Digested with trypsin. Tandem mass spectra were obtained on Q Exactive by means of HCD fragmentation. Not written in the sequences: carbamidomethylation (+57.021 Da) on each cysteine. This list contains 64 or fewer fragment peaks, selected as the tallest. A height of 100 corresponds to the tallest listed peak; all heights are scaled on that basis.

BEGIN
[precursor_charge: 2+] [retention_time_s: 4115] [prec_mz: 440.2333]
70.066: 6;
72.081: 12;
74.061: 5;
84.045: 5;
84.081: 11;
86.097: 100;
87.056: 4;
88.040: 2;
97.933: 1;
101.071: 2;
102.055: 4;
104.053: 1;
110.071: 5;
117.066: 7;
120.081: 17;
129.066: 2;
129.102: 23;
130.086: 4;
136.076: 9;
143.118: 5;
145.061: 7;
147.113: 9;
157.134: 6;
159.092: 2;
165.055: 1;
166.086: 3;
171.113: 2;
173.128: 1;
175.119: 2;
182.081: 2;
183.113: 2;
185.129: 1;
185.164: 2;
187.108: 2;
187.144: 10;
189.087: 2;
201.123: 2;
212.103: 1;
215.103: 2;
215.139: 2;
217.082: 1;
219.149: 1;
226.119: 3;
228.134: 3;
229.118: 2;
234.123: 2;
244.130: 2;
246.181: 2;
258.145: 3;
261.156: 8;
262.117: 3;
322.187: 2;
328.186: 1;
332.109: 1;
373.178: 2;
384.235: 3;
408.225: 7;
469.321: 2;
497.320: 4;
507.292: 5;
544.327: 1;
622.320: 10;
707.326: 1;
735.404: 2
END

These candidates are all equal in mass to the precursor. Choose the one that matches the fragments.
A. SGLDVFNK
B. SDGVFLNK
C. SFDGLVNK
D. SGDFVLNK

Selected: A, SGLDVFNK. Count the b and y ions that match: 8 for A, 2 for B, 2 for C and 4 for D.

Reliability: 99%
Identified fragments: 72.08 -> immonium V; 84.08 -> immonium K-NH3; 86.10 -> immonium L/I; 87.06 -> immonium N; 88.04 -> immonium D; 117.07 -> a2+; 120.08 -> immonium F; 129.10 -> y1-H2O+; 130.09 -> y1-NH3+; 143.12 -> int. GL-CO; 145.06 -> b2+; 147.11 -> y1+; 171.11 -> int. GL; 187.11 -> int. DV-CO; 201.12 -> int. LD-CO; 215.10 -> int. DV; 229.12 -> int. LD; 234.12 -> int. FN-CO; 244.13 -> y2-NH3+; 258.15 -> b3+; 261.16 -> y2+; 262.12 -> int. FN; 328.19 -> int. LDV; 408.23 -> y3+; 507.29 -> y4+; 622.32 -> y5+; 735.40 -> y6+